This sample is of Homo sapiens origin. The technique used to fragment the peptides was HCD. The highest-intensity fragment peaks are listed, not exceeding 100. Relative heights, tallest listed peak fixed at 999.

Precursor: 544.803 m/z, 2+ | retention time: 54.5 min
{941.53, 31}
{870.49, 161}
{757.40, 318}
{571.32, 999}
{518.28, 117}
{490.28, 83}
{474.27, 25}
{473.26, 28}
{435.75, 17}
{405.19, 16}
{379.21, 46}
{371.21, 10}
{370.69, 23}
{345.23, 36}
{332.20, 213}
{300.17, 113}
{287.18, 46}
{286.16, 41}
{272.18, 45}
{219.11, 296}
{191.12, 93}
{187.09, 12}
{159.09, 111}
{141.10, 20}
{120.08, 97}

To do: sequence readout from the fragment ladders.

The precursor sits at m/z 544.803 with charge 2+, so the neutral mass is 1087.591 Da.

y series from the C-terminal end, starting value H2O + H+ (19.018):
y? 345.23: +326.21 = an unassigned stretch
y? 474.27: +129.04 = E
y? 571.32: +97.05 = P
y? 757.40: +186.08 = W
y? 870.49: +113.09 = L/I
y? 941.53: +71.04 = A
Intact peptide (MH+) less the final y ion: 147.07 = F

The b-ion series, read from the N-terminus, with a start of 1.007 (one proton):
b2 219.11: +218.10 = a gap (could be A + F, in either order)
b3 332.20: +113.09 = L/I
b4 518.28: +186.08 = W

Putting the steps together: FALWPE(326.21 Da). This is not a full sequence. Mass does not tell L from I, so L stands for either.

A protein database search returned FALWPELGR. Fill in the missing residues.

326.21 Da is LGR, whose residues add up to 326.207.
Its calculated mass is 1087.581 Da, and the precursor gives 1087.591.

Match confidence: 0.99
Peak identities: 120.08 (imm. F), 159.09 (imm. W), 191.12 (a2), 219.11 (b2), 272.18 (internal-LW-28), 286.16 (y5^2), 300.17 (internal-LW), 332.20 (b3), 345.23 (y3), 370.69 (y6-17^2), 371.21 (internal-ALW), 379.21 (y6^2), 435.75 (y7^2), 474.27 (y4), 490.28 (a4), 518.28 (b4), 571.32 (y5), 757.40 (y6), 870.49 (y7), 941.53 (y8)